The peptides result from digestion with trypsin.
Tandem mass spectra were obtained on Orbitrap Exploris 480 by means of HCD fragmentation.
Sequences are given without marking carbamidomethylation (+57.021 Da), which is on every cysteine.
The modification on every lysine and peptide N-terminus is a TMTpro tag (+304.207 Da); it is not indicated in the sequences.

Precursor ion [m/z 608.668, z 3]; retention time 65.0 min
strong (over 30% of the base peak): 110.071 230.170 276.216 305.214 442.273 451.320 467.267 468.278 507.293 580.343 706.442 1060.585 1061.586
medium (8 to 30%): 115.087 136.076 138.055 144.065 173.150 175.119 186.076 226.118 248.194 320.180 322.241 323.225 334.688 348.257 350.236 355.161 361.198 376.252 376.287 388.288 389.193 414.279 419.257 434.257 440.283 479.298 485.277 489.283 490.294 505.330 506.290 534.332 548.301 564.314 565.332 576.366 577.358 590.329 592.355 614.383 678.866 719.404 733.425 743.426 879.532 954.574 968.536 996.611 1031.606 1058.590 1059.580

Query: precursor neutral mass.
Applying (m/z − 1.00728) × 3 yields 1822.982 Da.

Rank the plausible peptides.
YPPGHPQEYK
Certainty: very strong

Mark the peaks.
imm(H) at 110.071, b1 at 468.278, y1 at 451.320, whole tag at 305.214, y3 at 743.426, y2 at 614.383, b4 at 719.404, a1 at 440.283, y5 at 968.536, imm(Y) at 136.076, int(PPGH) at 389.193, y9(2+) at 678.866, int(PQE) at 355.161, b2 at 565.332